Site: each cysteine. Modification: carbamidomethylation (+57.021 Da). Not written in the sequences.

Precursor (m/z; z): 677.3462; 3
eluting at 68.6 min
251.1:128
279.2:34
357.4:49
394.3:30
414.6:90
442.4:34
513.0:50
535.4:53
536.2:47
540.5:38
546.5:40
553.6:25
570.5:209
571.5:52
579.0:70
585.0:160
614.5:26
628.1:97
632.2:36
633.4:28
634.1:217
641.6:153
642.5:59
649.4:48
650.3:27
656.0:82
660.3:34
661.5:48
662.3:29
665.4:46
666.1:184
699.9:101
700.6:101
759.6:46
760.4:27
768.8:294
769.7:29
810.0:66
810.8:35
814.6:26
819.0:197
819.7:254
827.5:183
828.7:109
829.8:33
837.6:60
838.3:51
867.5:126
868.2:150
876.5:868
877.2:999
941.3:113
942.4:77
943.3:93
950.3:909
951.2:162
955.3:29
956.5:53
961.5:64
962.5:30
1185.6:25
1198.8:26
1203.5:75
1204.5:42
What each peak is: 251.1 is a2 | 279.2 is b2 | 357.4 is y3 | 394.3 is b3 | 414.6 is y7^2 | 535.4 is y9^2 | 570.5 is y5 | 571.5 is y5+i | 585.0 is y15^3 | 632.2 is b5 | 634.1 is y16^3 | 641.6 is y6 | 642.5 is y6+i | 649.4 is y11^2 | 699.9 is y12^2 | 768.8 is y13^2 | 819.0 is y14^2 | 827.5 is y7 | 828.7 is y7+i | 837.6 is b14^2 | 867.5 is y15-18^2 | 876.5 is y15^2 | 941.3 is y16-18^2 | 950.3 is y16^2 | 956.5 is y8 | 961.5 is b8 | 962.5 is b8+i | 1185.6 is b10-18 | 1198.8 is y10 | 1203.5 is b10 | 1204.5 is b10+i
ID: MFDTHTVEIEWAGRPLK, probability 0.99
Elemental formula: C92H140N24O26S
Calculated monoisotopic mass: 2029.0091 Da
Precursor error: +3.8 ppm
Share of listed intensity explained: 60%
Bonds covered: 13 of 16
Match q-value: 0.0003
Protein match: Polyribonucleotide nucleotidyltransferase (pnp, B5ZW24)
Position in protein: 1-17

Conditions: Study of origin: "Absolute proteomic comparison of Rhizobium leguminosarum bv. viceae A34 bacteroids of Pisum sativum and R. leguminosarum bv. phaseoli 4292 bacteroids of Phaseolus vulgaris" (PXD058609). Experimental condition: material: root nodule bacteroids. Proteins were cut into peptides with trypsin. Run on LTQ Orbitrap, fragmented with CID. Low-resolution MS/MS; allow 0.5 m/z on fragment masses.